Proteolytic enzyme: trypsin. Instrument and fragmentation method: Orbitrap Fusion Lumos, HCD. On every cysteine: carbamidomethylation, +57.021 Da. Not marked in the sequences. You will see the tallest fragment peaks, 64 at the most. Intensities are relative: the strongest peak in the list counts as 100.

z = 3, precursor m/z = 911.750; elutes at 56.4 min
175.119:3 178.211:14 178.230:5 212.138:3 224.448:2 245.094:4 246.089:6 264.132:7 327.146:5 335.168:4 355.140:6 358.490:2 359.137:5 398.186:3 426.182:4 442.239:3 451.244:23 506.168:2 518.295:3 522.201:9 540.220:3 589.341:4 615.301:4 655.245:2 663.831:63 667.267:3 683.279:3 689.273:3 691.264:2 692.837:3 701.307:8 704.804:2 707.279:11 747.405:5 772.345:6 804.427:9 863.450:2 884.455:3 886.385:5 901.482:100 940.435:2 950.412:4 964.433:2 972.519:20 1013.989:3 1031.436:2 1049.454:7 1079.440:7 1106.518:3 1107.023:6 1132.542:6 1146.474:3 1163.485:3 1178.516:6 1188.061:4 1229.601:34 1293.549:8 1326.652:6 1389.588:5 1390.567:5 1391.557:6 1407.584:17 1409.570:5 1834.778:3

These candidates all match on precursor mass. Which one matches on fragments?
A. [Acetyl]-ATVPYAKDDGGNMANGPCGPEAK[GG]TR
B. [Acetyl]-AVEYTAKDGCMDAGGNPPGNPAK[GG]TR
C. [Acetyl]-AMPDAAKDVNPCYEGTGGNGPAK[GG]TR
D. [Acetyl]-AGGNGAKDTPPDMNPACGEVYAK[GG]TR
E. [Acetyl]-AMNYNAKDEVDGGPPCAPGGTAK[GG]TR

E, sequence [Acetyl]-AMNYNAKDEVDGGPPCAPGGTAK[GG]TR.

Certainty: secure, 99%
Matched peaks: 901.48 is y8+ | 663.83 is y12++ | 1229.60 is y11+ | 451.24 is y8++ | 972.52 is y9+ | 1407.58 is b13+ | 707.28 is b6+ | 804.43 is y7+ | 522.20 is b4+ | 1293.55 is b11+ | 1079.44 is b9+ | 1132.54 is y10+ | 1326.65 is y12+ | 355.14 is PPC internal | 1107.02 is y21++ isotope | 246.09 is MN internal | 1178.52 is b10+ | 747.41 is y6+ | 1390.57 is b13-NH3+ | 1389.59 is b13-H2O+ | 359.14 is b3+ | 1188.06 is y22++ | 245.09 is b2+ | 589.34 is y4+ | 615.30 is y11++ | 950.41 is b8+ | 442.24 is y8-H2O++ | 884.46 is y8-NH3+ | 1106.52 is y21++ | 540.22 is b9++ | 175.12 is y1+ | 518.30 is y3+ | 689.27 is b6-H2O+ | 1013.99 is y19++ | 667.27 is b12-NH3++